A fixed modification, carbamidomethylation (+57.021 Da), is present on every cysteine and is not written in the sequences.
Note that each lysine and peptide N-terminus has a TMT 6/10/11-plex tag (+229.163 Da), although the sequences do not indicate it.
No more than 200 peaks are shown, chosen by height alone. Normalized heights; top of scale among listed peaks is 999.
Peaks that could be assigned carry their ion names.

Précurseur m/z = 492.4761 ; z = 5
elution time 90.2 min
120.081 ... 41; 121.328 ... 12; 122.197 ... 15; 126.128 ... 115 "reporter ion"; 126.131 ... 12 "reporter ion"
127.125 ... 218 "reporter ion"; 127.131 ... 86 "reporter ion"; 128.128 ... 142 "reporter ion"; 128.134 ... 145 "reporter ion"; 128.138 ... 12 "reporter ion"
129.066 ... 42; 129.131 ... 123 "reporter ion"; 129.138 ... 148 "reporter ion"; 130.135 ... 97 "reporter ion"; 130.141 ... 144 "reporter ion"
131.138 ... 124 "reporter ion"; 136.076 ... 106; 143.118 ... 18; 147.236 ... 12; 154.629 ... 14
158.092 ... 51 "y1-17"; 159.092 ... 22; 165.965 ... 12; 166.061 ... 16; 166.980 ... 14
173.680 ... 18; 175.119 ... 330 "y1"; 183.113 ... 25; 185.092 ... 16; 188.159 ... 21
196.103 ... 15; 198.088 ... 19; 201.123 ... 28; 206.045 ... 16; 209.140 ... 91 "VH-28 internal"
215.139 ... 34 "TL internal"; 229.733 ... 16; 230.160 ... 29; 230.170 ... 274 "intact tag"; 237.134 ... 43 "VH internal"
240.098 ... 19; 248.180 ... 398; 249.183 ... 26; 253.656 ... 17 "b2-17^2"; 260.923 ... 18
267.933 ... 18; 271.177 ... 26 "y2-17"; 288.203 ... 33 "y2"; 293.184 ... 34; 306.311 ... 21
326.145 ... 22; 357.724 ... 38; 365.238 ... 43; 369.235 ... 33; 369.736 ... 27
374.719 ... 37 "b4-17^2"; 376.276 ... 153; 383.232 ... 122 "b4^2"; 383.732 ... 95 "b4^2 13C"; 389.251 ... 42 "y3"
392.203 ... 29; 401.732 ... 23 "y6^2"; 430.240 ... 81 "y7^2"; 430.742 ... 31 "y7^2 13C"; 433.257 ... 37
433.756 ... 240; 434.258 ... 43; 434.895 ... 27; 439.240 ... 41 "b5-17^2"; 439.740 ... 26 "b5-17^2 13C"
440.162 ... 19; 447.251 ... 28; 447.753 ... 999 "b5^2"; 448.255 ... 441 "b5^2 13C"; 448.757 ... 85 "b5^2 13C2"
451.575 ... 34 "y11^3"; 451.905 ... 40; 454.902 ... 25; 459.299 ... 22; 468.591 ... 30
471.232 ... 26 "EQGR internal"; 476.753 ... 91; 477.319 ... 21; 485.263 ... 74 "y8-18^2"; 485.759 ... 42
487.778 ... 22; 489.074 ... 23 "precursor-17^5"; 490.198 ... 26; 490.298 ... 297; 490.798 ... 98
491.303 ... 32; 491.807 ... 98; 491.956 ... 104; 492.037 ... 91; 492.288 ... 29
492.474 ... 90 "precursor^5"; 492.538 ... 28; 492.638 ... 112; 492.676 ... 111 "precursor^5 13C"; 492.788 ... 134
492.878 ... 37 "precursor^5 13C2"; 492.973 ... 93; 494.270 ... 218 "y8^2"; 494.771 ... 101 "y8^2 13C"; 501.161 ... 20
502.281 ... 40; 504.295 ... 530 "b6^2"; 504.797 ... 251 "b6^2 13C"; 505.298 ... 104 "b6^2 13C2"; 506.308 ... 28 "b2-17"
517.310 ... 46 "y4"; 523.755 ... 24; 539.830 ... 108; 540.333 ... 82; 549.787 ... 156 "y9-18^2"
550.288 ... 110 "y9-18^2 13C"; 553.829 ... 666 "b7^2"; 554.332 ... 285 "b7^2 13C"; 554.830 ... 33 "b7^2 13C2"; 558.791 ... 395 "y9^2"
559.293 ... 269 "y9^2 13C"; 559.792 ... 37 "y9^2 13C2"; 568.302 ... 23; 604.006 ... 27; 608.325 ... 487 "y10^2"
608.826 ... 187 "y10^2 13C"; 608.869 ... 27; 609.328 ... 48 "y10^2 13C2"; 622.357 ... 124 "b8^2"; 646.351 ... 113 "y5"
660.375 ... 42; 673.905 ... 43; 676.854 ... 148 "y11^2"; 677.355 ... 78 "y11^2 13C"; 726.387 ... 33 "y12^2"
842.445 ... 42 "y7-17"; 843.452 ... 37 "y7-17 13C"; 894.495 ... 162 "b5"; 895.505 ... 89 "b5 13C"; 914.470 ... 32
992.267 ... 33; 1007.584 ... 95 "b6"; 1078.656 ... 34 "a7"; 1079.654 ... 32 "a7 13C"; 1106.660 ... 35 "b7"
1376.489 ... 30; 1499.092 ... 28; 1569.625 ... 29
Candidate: RHLEEIVHVEQGREQTLR (high)
Mods: only the fixed ones
Calculated mass: 2457.3403 Da
Mass error: +1.5 ppm
Intensity explained: 72%
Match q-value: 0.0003
Source protein: AMP deaminase 2 (AMPD2, Q01433)
Protein positions: 386-403

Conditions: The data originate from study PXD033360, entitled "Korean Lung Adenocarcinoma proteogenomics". The sample comes from Homo sapiens. The enzyme used for digestion was trypsin. How were the spectra acquired? On Q Exactive, using HCD.